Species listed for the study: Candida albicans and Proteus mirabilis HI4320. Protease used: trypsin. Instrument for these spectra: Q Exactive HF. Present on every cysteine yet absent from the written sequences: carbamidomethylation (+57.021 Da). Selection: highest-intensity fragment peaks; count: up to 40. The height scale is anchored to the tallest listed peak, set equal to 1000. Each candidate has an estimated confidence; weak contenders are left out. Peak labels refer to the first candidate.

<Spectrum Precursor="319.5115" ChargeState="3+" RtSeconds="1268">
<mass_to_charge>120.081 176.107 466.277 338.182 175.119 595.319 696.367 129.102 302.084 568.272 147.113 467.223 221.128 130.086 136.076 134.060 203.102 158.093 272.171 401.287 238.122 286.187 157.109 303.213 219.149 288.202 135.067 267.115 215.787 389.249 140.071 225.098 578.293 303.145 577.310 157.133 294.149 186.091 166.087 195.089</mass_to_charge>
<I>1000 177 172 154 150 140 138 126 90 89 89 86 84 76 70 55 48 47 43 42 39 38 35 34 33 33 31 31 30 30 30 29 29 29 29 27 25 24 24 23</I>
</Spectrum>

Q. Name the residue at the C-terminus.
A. Lysine (K)

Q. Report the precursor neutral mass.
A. Take the m/z, subtract 1.00728, multiply what remains by 3, and you get 955.513 Da.

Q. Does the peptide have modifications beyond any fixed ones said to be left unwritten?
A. No modification to report.

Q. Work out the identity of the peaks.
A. 147.11 y1 +K, 303.21 y2 +R, 466.28 y3 +Y, 595.32 y4 +E, 696.37 y5 +T, 129.10 y1-18, 130.09 y1-17, 286.19 y2-17, 577.31 y4-18, 578.29 y4-17, 120.08 imm(F), 136.08 imm(Y)

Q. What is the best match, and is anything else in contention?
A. IFTEYRK
P(correct): 90%

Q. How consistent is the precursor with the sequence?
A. The calculated m/z is 319.5115, so the error is 0.0 ppm.

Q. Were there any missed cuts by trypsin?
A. Missed after R6; count 1.